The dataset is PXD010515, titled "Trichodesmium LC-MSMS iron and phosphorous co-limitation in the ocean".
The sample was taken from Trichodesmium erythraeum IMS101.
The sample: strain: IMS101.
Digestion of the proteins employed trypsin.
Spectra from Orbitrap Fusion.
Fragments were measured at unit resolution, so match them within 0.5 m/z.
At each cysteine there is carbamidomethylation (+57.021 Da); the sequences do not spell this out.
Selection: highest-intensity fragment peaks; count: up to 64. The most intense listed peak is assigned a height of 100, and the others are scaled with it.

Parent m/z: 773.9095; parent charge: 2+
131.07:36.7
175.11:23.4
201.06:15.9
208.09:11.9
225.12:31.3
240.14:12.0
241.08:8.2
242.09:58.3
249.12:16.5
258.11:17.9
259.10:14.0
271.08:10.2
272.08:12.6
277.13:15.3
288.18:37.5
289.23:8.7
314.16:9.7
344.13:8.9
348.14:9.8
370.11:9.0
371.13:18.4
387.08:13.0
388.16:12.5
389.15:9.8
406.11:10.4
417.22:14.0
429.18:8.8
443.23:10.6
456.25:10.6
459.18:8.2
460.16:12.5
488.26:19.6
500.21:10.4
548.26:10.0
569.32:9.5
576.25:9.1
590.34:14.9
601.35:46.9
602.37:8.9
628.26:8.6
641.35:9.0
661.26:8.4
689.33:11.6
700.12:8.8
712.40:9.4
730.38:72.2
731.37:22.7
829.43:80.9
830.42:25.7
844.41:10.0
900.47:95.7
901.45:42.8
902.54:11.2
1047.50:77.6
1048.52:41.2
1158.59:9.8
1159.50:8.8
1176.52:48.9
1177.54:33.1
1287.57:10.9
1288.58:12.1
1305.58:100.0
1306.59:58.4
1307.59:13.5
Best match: LQEEFAVELAELR
Chance of being right: 99%
Mods: none
Formula: C69H111N17O23
Theoretical neutral mass: 1545.8039 Da
Matched intensity: 71%
Bond coverage: 11 of 12
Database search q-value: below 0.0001
Protein's organism: Trichodesmium erythraeum
Observed mass: 1545.804 Da
Order not shown by the fragments: L1-Q2
Interpreted peaks: y1 = 175.11 | y2 = 288.18 | y3 = 417.22 | y4 = 488.26 | y5 = 601.35 | y6 = 730.38 | y7 = 829.43 | y8 = 900.47 | y9 = 1047.50 | y10 = 1176.52 | y11 = 1305.58 | b2 = 242.09 | b3 = 371.13 | b4 = 500.21 | y2-NH3 = 271.08 | y6-H2O = 712.40 | y10-H2O = 1158.59 | y11-H2O = 1287.57 | y11-NH3 = 1288.58 | b2-NH3 = 225.12 | y5 M+1 = 602.37 | y6 M+1 = 731.37 | y7 M+1 = 830.42 | y8 M+1 = 901.45 | y9 M+1 = 1048.52 | y10-H2O M+1 = 1159.50 | y10 M+1 = 1177.54 | y11 M+1 = 1306.59